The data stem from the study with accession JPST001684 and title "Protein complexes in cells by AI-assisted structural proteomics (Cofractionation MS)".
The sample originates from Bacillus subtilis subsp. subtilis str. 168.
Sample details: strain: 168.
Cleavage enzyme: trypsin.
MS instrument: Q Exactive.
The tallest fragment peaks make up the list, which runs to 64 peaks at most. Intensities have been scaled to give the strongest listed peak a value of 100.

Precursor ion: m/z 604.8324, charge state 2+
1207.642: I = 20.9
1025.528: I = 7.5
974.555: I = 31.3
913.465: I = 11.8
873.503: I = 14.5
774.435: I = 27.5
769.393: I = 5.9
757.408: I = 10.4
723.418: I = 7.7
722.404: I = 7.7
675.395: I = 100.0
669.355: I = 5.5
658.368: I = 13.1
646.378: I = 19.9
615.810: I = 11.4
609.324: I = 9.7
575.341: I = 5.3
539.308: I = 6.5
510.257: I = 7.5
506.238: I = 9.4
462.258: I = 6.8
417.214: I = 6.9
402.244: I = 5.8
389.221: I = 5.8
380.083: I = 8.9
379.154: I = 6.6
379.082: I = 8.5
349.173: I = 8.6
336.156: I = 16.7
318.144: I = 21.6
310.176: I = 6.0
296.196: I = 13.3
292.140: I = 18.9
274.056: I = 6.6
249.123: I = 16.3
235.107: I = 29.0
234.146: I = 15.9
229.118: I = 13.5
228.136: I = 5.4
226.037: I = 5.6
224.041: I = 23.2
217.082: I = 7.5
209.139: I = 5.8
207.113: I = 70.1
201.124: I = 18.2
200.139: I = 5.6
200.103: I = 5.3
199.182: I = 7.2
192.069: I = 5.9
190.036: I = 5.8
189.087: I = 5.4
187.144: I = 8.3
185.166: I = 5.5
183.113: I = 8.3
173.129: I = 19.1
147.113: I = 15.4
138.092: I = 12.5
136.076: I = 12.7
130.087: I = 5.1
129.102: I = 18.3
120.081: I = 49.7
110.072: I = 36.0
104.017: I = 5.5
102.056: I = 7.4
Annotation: 147.113 = y1 +K, 234.146 = y2 +S, 349.173 = y3 +D, 462.258 = y4 +L, 575.341 = y5 +L, 646.378 = y6 +A, 774.435 = y7 +Q, 873.503 = y8 +V, 974.555 = y9 +T, 235.107 = b2 +SF, 336.156 = b3 +T, 129.102 = y1-H2O, 130.087 = y1-NH3, 757.408 = y7-NH3, 318.144 = b3-H2O, 417.214 = b4-H2O, 207.113 = a2, 120.081 = imm F
Match: SFTVQALLDSK
Posterior probability: 0.99
Mods: none
Molecular formula: C54H89N13O18
Monoisotopic mass: 1207.6449 Da
Precursor mass error: +4.5 ppm
Precursor neutral mass: 1207.650 Da
Order not fixed by the main ion series: S1-F2